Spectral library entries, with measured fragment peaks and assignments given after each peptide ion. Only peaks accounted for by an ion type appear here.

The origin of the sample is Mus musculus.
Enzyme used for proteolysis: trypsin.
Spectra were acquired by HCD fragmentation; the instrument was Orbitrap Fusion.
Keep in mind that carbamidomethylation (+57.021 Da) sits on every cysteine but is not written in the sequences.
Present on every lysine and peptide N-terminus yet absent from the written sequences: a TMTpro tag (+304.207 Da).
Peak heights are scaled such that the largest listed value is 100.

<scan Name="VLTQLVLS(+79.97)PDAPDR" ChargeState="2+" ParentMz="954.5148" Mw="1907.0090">
<mz>175.119 387.199 404.283 458.236 517.367 618.419 670.316 746.476 859.558 905.520 906.026 951.490 958.628 1406.765</mz>
<y>30 24 38 74 15 17 44 24 26 80 100 16 21 14</y>
<ann>"y1" "y3" "b1" "y4" "b2" "b3" "y6" "b4" "b5" "precursor-H3PO4(2+)" "precursor-H3PO4(2+) M+1" "y9-H3PO4" "b6" "y13-H3PO4"</ann>
</scan>
ID confidence: 99%

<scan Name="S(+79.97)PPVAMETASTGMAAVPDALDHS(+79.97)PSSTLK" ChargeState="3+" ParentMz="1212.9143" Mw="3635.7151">
<mz>110.071 305.215 451.320 472.213 564.405 571.827 620.818 665.453 667.409 738.449 752.484 765.388 770.390 827.443 836.428 876.433 936.569 967.467 998.532 1005.591 1096.510 1142.655 1170.615 1240.639 1653.875 1751.853 1787.905</mz>
<y>12 17 52 14 17 12 19 20 23 19 16 23 14 34 26 38 100 13 16 23 13 18 13 14 45 21 14</y>
<ann>"immonium H" "whole tag" "y1" "b1" "y2" "y8-H3PO4(2+)" "y8(2+)" "y3" "b4-H3PO4" "b5-H3PO4" "y4" "b4" "y11(2+)" "y13-H3PO4(2+)" "b5" "y13(2+)" "y6" "b6" "b7-H3PO4" "y7-H3PO4" "b7" "y8-H3PO4" "b9-H3PO4" "y8" "y13-H3PO4" "y13" "b16-H3PO4"</ann>
</scan>
ID confidence: 99%